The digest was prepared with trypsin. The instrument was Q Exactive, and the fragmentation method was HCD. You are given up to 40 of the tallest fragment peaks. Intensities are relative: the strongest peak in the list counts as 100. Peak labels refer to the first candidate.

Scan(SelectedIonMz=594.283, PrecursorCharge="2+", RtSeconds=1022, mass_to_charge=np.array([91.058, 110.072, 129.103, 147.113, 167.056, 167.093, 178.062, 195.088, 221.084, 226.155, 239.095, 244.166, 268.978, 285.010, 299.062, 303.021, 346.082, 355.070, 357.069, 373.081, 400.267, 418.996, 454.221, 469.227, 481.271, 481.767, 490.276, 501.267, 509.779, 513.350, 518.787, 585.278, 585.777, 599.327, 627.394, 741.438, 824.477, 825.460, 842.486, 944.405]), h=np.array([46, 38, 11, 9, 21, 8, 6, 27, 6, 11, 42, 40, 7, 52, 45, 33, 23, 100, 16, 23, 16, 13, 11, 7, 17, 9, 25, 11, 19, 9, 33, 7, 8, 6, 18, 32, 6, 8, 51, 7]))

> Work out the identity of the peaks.
* 147.113 = y1 +K
* 244.166 = y2 +P
* 400.267 = y3 +R
* 513.350 = y4 +L
* 627.394 = y5 +N
* 741.438 = y6 +N
* 842.486 = y7 +T
* 490.276 = y8^2+ +H
* 518.787 = y9^2+ +G
* 346.082 = b3 +C[+47.9847]GH
* 944.405 = b8
* 129.103 = y1-H2O
* 226.155 = y2-H2O
* 824.477 = y7-H2O
* 825.460 = y7-NH3
* 481.271 = y8-H2O^2+
* 481.767 = y8-NH3^2+
* 509.779 = y9-H2O^2+
* 585.278 = p-H2O^2+
* 585.777 = p-NH3^2+
* 167.093 = GH-CO internal
* 195.088 = GH internal
* 110.072 = imm(H)

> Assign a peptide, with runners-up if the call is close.
C[+47.9847]GHTNNLRPK
Conf.: 90%
Alternative assignments: -